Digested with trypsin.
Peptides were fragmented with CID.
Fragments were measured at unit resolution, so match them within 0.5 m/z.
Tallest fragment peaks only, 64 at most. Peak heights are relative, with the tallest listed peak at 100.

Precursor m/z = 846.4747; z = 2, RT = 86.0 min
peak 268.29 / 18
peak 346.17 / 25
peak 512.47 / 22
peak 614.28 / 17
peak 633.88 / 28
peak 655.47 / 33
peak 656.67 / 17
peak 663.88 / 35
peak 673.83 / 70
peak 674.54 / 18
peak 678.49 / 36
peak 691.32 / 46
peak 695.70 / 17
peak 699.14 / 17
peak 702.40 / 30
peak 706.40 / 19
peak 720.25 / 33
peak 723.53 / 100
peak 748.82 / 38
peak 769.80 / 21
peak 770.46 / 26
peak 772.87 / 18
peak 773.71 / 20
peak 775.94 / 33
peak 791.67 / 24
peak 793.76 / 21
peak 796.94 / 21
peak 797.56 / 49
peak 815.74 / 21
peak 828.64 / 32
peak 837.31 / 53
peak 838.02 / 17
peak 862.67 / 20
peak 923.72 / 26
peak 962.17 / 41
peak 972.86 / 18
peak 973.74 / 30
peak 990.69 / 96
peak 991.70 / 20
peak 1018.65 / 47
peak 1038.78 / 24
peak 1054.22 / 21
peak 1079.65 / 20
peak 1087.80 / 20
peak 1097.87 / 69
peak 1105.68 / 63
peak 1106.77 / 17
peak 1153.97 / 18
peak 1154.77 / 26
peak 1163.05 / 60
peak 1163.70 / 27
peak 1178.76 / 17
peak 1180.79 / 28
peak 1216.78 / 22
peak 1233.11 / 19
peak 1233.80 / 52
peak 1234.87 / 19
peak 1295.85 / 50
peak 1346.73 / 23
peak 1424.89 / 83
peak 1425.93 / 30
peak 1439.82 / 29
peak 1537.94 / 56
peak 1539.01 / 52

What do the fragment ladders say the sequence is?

Since the precursor at m/z 846.4747 has charge 2+, its neutral mass is 1690.935 Da.

y series, C-terminal end first, starting from the mass of water plus a proton (19.018):
y? 268.29: +249.27 = unidentified residues
y? 512.47: +244.18 = a gap (could be D + E, or F + P, or L/I + M, or M(+15.99) + P, in either order)
y? 678.49: +166.02 = unidentified residues
y? 791.67: +113.18 = L/I
y? 862.67: +71.00 = A
y? 990.69: +128.02 = K/Q
y? 1105.68: +114.99 = D
y? 1233.80: +128.12 = K/Q
y? 1346.73: +112.93 = L/I
What remains between the final y ion and the whole peptide (MH+)? 345.21 = unidentified residues

b series, N-terminal end first, starting from the mass of a proton (1.007):
b? 702.40: +701.39 = unidentified residues
b? 1180.79: +478.39 = unidentified residues
b? 1295.85: +115.06 = D
b? 1424.89: +129.04 = E
b? 1537.94: +113.05 = L/I
Gap from the last b ion to MH+ - H2O: 135.99 = unidentified residues

Sequence with mass gaps: [gap 345.21]L(K/Q)D(K/Q)AL[gap 166.02]DEL[gap 135.99]. Any L could be I.

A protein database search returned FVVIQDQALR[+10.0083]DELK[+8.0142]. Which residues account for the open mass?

Gap 345.21 -> FVV (345.205)
Gap 166.02 -> R[+10.0083] (166.109)
Gap 135.99 -> K[+8.0142] (136.109)
Whole peptide: calculated 1690.937 Da, measured 1690.935.

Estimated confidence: 0.99
Explained peaks: 723.53: y12++, 990.69: y8+, 1424.89: b12+, 673.83: y11++, 1105.68: y9+, 1537.94: b13+, 837.31: precursor-H2O++, 1233.80: y10+, 1539.01: b13+ isotope, 1295.85: b11+, 678.49: y5+, 702.40: b6+, 1425.93: b12+ isotope, 1180.79: b10+, 1163.70: b10-NH3+, 791.67: y6+, 1346.73: y11+, 512.47: y4+, 1216.78: y10-NH3+, 991.70: y8+ isotope, 862.67: y7+, 1234.87: y10+ isotope, 268.29: y2+, 674.54: a6+, 1106.77: y9+ isotope